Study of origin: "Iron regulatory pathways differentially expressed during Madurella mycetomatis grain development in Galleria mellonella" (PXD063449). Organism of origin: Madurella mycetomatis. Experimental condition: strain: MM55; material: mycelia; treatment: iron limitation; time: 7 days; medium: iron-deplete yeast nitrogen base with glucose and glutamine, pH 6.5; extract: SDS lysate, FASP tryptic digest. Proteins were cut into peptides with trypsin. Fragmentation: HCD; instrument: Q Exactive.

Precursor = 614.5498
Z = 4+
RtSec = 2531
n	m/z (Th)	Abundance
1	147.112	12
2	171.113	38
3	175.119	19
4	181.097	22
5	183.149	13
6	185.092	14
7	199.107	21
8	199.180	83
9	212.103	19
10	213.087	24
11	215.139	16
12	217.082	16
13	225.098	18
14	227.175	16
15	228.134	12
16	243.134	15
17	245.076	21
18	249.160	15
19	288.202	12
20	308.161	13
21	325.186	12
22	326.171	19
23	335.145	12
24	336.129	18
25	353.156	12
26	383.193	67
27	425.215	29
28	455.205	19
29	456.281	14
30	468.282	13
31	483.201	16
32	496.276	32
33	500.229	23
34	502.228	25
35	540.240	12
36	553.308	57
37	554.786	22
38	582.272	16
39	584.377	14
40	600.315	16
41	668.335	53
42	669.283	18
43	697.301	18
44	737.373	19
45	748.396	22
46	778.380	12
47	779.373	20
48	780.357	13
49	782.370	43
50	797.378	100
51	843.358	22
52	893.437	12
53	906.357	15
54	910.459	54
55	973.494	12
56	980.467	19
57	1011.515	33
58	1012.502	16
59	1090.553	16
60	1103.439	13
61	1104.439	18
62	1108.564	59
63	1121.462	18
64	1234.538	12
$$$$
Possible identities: {"LIQSHFVDEYDPTIEDSYRK": 0.90}
Backbone bonds with an ion: 8 of 19
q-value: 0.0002
Source protein: Ras-like protein (MMYC01_204652, A0A175W2Q8)
Organism: Madurella mycetomatis
Neutral mass: 2454.170 Da
Peak labels: y1 (147.112); a2 (199.180); b2 (227.175); internal QSH-H2O (335.145); internal QSH (353.156); y4 (553.308); y9(2+) (554.786); y5 (668.335); y6-H2O (779.373); y6-NH3 (780.357); y6 (797.378); y7-NH3 (893.437); y7 (910.459); y8 (1011.515); y9-H2O (1090.553); y9 (1108.564)